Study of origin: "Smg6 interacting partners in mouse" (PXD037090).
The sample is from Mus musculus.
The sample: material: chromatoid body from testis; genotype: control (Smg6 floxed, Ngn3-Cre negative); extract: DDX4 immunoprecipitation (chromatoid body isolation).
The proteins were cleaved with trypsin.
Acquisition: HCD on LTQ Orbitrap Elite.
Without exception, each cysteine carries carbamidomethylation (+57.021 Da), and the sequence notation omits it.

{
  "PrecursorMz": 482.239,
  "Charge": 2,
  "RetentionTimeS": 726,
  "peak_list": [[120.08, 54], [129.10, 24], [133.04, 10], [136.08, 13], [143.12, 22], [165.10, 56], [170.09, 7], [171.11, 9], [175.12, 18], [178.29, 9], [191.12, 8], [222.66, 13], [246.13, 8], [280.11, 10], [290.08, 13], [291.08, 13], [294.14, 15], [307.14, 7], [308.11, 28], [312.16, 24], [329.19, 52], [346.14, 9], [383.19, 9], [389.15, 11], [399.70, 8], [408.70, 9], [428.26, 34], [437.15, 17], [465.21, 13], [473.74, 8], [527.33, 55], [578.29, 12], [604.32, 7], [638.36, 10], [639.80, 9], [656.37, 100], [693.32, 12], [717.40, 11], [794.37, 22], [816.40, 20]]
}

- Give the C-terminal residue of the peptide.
  Arginine, symbol R.

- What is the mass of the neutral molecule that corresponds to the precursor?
  962.463 Da, which is the difference m/z − 1.00728 multiplied by 2.

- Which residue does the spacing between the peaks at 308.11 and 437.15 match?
  The gap amounts to 129.04; the matching residue is glutamate (E) at residue mass 129.04.

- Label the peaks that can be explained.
  y1	175.12
y3	329.19
y4	428.26
y5	527.33
y6	656.37
y7	816.40
y7²⁺	408.70
b2	308.11
b3	437.15
y3-NH3	312.16
y6-H2O	638.36
y7-H2O²⁺	399.70
a2	280.11
internal CE	290.08
internal CEV	389.15
immonium F	120.08
immonium C(cam)	133.04

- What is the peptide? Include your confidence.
  - FCEVVPGR (prob. 99%)

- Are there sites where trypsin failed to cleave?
  There are none.

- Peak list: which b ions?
  b2 and b3.

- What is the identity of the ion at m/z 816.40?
  Peak m/z 816.40 -> y7: the last 7 residues (CEVVPGR), charge 1+.

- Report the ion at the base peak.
  m/z 656.37 is labelled y6, which refers to the last 6 residues (EVVPGR), charge 1+.